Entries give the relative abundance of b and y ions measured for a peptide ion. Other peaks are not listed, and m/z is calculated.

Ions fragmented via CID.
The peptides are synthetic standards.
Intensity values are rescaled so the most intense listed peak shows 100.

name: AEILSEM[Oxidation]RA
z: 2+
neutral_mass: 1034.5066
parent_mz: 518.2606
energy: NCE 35
masses: [201.0870, 246.1561, 314.1711, 361.6787, 393.1915, 418.2207, 427.2551, 473.7368, 482.7420, 609.2661, 643.3297, 722.3502, 790.3651, 835.4342, 946.4662]
heights: [29, 4, 43, 4, 14, 54, 43, 90, 7, 100, 4, 61, 3, 24, 1]
annotation: ["b2+", "y2+", "b3+", "y6++", "y3+", "y7++", "b4+", "b8++", "y8++", "y5+", "b6+", "y6+", "b7+", "y7+", "b8+"]

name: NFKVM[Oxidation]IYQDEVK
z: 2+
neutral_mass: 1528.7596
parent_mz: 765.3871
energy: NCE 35
masses: [246.1812, 262.1186, 375.2238, 390.2136, 391.1900, 489.2820, 490.2508, 570.7839, 578.2788, 618.3093, 634.8314, 636.3174, 642.8001, 692.3343, 708.3656, 749.4014, 781.3727, 894.4567, 912.4648, 1040.5233, 1041.4921, 1140.5605, 1155.5503, 1268.6555, 1284.5929, 1383.6613]
heights: [9, 6, 10, 8, 2, 36, 16, 2, 3, 15, 100, 15, 6, 3, 31, 20, 41, 31, 10, 10, 84, 85, 18, 17, 22, 15]
annotation: ["y2+", "b2+", "y3+", "b3+", "y6++", "b4+", "y4+", "y9++", "b9++", "y5+", "y10++", "b5+", "b10++", "b11++", "y11++", "b6+", "y6+", "y7+", "b7+", "b8+", "y8+", "y9+", "b9+", "y10+", "b10+", "b11+"]

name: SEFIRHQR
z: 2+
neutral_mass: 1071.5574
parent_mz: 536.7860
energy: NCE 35
masses: [175.1190, 217.0819, 303.1775, 355.2144, 364.1503, 428.7487, 440.2365, 449.7301, 477.2344, 493.2700, 633.3355, 770.3944, 898.4530]
heights: [18, 14, 11, 4, 18, 100, 50, 11, 7, 14, 21, 14, 36]
annotation: ["y1+", "b2+", "y2+", "y5++", "b3+", "y6++", "y3+", "b7++", "b4+", "y7++", "b5+", "b6+", "b7+"]

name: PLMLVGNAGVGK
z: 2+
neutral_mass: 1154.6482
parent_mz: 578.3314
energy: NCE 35
masses: [204.1343, 211.1441, 303.2027, 342.1846, 360.2242, 431.2613, 455.2686, 473.2629, 529.8050, 545.3042, 554.3371, 602.3256, 611.3585, 701.3940, 725.4014, 796.4386, 814.4781, 945.5186, 952.5284, 1009.5499, 1058.6027]
heights: [8, 21, 11, 25, 5, 5, 37, 4, 4, 10, 52, 100, 5, 60, 3, 4, 37, 66, 11, 3, 4]
annotation: ["y2+", "b2+", "y3+", "b3+", "y4+", "y5+", "b4+", "y10++", "y11++", "y6+", "b5+", "y7+", "b6+", "y8+", "b7+", "b8+", "y9+", "y10+", "b10+", "b11+", "y11+"]

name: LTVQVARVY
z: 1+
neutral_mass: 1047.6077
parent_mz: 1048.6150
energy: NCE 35
masses: [437.2507, 442.2660, 508.2878, 541.3344, 607.3562, 612.3715, 735.4148, 768.4727, 834.4832, 867.5411, 935.5309]
heights: [3, 4, 4, 6, 7, 4, 3, 100, 5, 44, 2]
annotation: ["y3+", "b4+", "y4+", "b5+", "y5+", "b6+", "y6+", "b7+", "y7+", "b8+", "y8+"]

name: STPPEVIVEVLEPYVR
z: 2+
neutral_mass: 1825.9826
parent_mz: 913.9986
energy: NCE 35
masses: [534.3035, 611.3035, 663.3461, 724.3876, 776.4301, 819.9587, 823.4560, 870.4825, 875.4985, 952.4986, 1004.5411, 1051.5670, 1103.6095, 1164.6511, 1216.6936, 1293.6936, 1541.8574]
heights: [14, 1, 13, 2, 5, 100, 2, 2, 4, 1, 5, 2, 6, 3, 5, 6, 2]
annotation: ["y4+", "b6+", "y5+", "b7+", "y6+", "y14++", "b8+", "y15++", "y7+", "b9+", "y8+", "b10+", "y9+", "b11+", "y10+", "b12+", "y13+"]

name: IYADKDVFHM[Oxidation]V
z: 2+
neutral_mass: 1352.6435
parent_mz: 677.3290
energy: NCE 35
masses: [265.1216, 277.1547, 348.1918, 402.1806, 403.2082, 446.2233, 463.2187, 503.7368, 539.2553, 545.2719, 549.2490, 591.3137, 618.7896, 620.7870, 648.3174, 706.3406, 763.3444, 805.4091, 891.4393, 952.4775, 1006.4662, 1077.5034, 1089.5364]
heights: [17, 20, 5, 24, 2, 5, 12, 5, 56, 39, 27, 5, 100, 46, 20, 17, 24, 24, 22, 27, 17, 39, 34]
annotation: ["y2+", "b2+", "b3+", "y3+", "b7++", "y7++", "b4+", "y8++", "y9++", "b9++", "y4+", "b5+", "b10++", "y10++", "y5+", "b6+", "y6+", "b7+", "y7+", "b8+", "y8+", "y9+", "b9+"]

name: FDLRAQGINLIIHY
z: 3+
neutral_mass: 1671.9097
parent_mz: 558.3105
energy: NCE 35
masses: [216.6157, 263.1026, 273.1577, 319.1401, 329.6998, 366.1954, 376.1867, 386.7213, 394.7061, 432.2242, 443.2633, 451.2481, 471.7740, 508.2696, 532.2878, 535.8033, 545.3082, 564.8116, 571.3218, 603.3250, 621.3537, 649.3724, 658.3923, 677.8957, 705.9144, 731.3835, 746.4252, 763.4279, 772.4352, 788.4050, 885.5193, 901.4890, 942.5407, 1015.5320]
heights: [6, 11, 2, 11, 4, 11, 4, 15, 6, 40, 19, 40, 11, 49, 23, 45, 55, 6, 2, 4, 26, 11, 38, 6, 66, 15, 21, 11, 100, 23, 11, 23, 9, 6]
annotation: ["y3++", "b2+", "y4++", "y2+", "y5++", "b6++", "b3+", "y6++", "b7++", "y3+", "y7++", "b8++", "y8++", "b9++", "b4+", "y9++", "y4+", "b10++", "y10++", "b5+", "b11++", "y11++", "y5+", "b12++", "y12++", "b6+", "b13++", "y13++", "y6+", "b7+", "y7+", "b8+", "y8+", "b9+"]

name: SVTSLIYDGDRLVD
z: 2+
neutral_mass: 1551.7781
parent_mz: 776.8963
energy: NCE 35
masses: [233.1132, 288.1554, 346.1973, 488.2715, 502.2984, 589.8062, 601.3555, 604.3013, 617.3253, 633.3223, 660.8433, 674.3468, 683.8461, 710.3776, 733.3803, 764.4189, 789.3737, 879.4458, 936.4673, 952.4371, 1051.4943, 1065.5211, 1178.6052, 1207.5953, 1265.6372, 1320.6794, 1366.6849]
heights: [2, 2, 3, 9, 8, 2, 21, 31, 18, 3, 81, 12, 16, 76, 4, 9, 50, 2, 6, 100, 4, 43, 4, 18, 5, 30, 3]
annotation: ["y2+", "b3+", "y3+", "b5+", "y4+", "y10++", "b6+", "b11++", "y5+", "y11++", "b12++", "y6+", "y12++", "b13++", "y13++", "b7+", "y7+", "b8+", "b9+", "y8+", "b10+", "y9+", "y10+", "b11+", "y11+", "b12+", "y12+"]

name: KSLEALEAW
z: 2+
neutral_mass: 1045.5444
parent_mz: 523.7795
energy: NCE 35
masses: [205.0972, 276.1343, 329.2183, 386.2160, 405.1768, 421.7346, 458.2609, 529.2980, 589.2980, 642.3821, 718.3406, 771.4247, 842.4618]
heights: [47, 37, 2, 1, 21, 4, 12, 2, 9, 41, 3, 48, 100]
annotation: ["y1+", "y2+", "b3+", "b7++", "y3+", "b8++", "b4+", "b5+", "y5+", "b6+", "y6+", "b7+", "b8+"]